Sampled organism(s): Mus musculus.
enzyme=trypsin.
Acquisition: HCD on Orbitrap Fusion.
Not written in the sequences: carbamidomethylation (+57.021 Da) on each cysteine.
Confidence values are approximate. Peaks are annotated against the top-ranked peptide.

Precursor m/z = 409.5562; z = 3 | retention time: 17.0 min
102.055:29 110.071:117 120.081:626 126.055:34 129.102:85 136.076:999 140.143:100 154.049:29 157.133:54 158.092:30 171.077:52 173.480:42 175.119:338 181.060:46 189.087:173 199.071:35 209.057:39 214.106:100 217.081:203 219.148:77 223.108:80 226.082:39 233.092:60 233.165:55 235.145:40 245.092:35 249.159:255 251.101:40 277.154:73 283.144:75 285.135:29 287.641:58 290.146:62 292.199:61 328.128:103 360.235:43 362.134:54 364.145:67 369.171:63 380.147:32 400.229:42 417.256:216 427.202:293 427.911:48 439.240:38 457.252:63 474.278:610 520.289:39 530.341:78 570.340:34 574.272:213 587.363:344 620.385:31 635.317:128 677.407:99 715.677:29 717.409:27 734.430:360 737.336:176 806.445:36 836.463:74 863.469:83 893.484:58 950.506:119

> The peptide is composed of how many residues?
It contains 9 residues.

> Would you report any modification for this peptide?
Yes; a diglycine remnant of ubiquitin on K8.

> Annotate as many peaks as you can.
m/z 102.055: immonium E
m/z 120.081: immonium F
m/z 136.076: immonium Y
m/z 158.092: y1-NH3
m/z 175.119: y1
m/z 189.087: internal-SE-CO
m/z 199.071: internal-SE-H2O
m/z 217.081: internal-SE
m/z 223.108: internal-YS-CO
m/z 233.092: internal-YS-H2O
m/z 249.159: a2
m/z 251.101: internal-YS
m/z 277.154: b2
m/z 362.134: internal-YSE-H2O
m/z 380.147: internal-YSE
m/z 400.229: y2-NH3
m/z 417.256: y2
m/z 457.252: y3-NH3
m/z 474.278: y3
m/z 570.340: y4-NH3
m/z 587.363: y4
m/z 717.409: y5-NH3
m/z 734.430: y5
m/z 863.469: y6
m/z 950.506: y7

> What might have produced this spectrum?
LYSEFLGK(gg)R (0.99)